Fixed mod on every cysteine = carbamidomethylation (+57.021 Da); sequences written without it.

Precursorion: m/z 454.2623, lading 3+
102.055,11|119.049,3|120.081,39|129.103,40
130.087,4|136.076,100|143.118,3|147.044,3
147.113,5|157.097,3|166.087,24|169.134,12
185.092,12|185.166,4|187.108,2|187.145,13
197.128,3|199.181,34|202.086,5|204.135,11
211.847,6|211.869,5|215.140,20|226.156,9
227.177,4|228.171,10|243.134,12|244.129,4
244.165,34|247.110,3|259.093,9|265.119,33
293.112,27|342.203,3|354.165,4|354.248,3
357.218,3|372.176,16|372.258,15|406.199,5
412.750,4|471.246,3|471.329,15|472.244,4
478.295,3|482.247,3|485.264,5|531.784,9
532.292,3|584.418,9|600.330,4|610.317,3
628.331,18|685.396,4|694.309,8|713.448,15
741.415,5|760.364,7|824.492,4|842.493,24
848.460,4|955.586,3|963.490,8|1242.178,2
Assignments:
  136.076 imm(Y)
  129.103 y1-H2O+
  199.181 int. LI-CO
  244.165 y2+
  265.119 a2+
  293.112 b2+
  842.493 y7+
  215.140 int. EL-CO
  372.176 int. IEE
  713.448 y6+
  372.258 y3+
  471.329 y4+
  243.134 int. EL
  102.055 imm(E)
  228.171 int. VK
  584.418 y5+
  259.093 int. EE
  226.156 y2-H2O+
  406.199 b3+
  147.113 y1+
  824.492 y7-H2O+
  227.177 int. LI
  354.165 int. IEE-H2O
  130.087 y1-NH3+
  412.750 y7-H2O++
  471.246 int. EEIV
  478.295 y8++
  955.586 y8+
  354.248 y3-H2O+
  342.203 int. EIV
Sequence: YELIEEIVKPK, 99%
Mods: none | Precursor mass error: +0.1 ppm | Matched intensity: 66% | Bond coverage: 9 of 10 | Observed mass: 1359.765 Da | Residues the ladder does not order: Y1-E2

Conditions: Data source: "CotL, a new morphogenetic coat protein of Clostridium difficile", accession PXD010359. organism=Clostridioides difficile 630. Cleavage enzyme: trypsin. How were the spectra acquired? On Q Exactive HF, using HCD.